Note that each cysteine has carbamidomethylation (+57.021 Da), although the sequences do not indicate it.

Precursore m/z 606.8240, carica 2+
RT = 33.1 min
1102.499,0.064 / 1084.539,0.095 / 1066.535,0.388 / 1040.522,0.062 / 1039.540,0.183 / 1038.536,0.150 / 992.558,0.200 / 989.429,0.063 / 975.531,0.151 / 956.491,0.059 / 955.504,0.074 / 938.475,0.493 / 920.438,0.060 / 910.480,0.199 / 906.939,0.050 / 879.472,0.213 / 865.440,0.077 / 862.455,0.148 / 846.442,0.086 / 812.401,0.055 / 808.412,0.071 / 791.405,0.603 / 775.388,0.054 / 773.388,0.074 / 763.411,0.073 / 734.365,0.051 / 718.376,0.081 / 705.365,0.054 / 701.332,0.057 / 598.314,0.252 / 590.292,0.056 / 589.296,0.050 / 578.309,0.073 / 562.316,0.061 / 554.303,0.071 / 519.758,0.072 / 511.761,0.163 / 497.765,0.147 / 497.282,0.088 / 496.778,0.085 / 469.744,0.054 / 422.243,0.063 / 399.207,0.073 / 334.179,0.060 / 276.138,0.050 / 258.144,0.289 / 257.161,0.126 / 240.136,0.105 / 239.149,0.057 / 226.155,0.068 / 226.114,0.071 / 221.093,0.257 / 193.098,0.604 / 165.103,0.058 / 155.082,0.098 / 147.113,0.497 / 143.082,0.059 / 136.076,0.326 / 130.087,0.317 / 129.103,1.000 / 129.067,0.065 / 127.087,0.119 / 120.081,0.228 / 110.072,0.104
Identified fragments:
y(1) +K 147.11
y(3) +FQ 422.24
y(7) 879.47
y(8) +L 992.56
y(8)++ 496.78
y(9)++ +Y 578.31
b(2) +GY 221.09
b(3) +L 334.18
b(7) 791.41
b(8) +F 938.48
b(8)++ 469.74
b(9) +Q 1066.54
y(1)-H2O 129.10
y(1)-NH3 130.09
y(2)-H2O 257.16
y(2)-NH3 258.14
y(7)-NH3 862.46
y(8)-NH3 975.53
b(7)-H2O 773.39
a(2) 193.10
a(7) 763.41
a(8) 910.48
a(9) 1038.54
precursor-NH3++ 598.31
internal FQ 276.14
Imm-F 120.08
Imm-Y 136.08
y(8)++ iso1 497.28
a(9) iso1 1039.54
Ranked matches:
#1 GYLARTEFQK - 0.99
Elemental formula: C55H85N15O16
Calculated mass: 1211.6299 Da
Precursor error: +2.9 ppm
Intensity explained: 73%
Bonds covered: 6 of 9
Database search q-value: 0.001

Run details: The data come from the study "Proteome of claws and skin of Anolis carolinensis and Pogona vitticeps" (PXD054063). The study's record names Anolis carolinensis and Pogona vitticeps. Experimental condition: material: back skin. Protease for the digest: trypsin. The mass spectrometer used was Orbitrap Exploris 480, with HCD as the fragmentation method.